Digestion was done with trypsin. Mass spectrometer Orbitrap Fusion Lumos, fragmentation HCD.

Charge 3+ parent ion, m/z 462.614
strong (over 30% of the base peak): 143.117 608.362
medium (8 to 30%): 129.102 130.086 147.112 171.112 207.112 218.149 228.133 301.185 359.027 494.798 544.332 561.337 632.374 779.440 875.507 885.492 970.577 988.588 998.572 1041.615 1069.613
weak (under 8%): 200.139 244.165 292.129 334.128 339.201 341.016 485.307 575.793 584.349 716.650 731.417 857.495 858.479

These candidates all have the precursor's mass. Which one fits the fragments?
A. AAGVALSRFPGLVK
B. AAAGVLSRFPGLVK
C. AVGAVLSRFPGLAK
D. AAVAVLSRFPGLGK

AVGAVLSRFPGLAK, candidate C. Number of matched b and y ions: 2 for A, 1 for B, 12 for C and 2 for D.

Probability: 0.99
Peak annotations:
* 129.102 = y1-H2O
* 130.086 = y1-NH3
* 143.117 = a2
* 147.112 = y1
* 171.112 = b2
* 200.139 = a3
* 218.149 = y2
* 228.133 = b3
* 339.201 = int(PGLA)
* 485.307 = y5
* 494.798 = y9²⁺
* 544.332 = y10²⁺
* 608.362 = y12²⁺
* 632.374 = y6
* 857.495 = y8-H2O
* 858.479 = y8-NH3
* 875.507 = y8
* 970.577 = y9-H2O
* 988.588 = y9
* 998.572 = b10
Probable co-eluting peptide: SGFAFIGPK, 2+, precursor 462.25. Ions: y2 244.165, b3 292.129, y3 301.185, y5 561.337, y7 779.440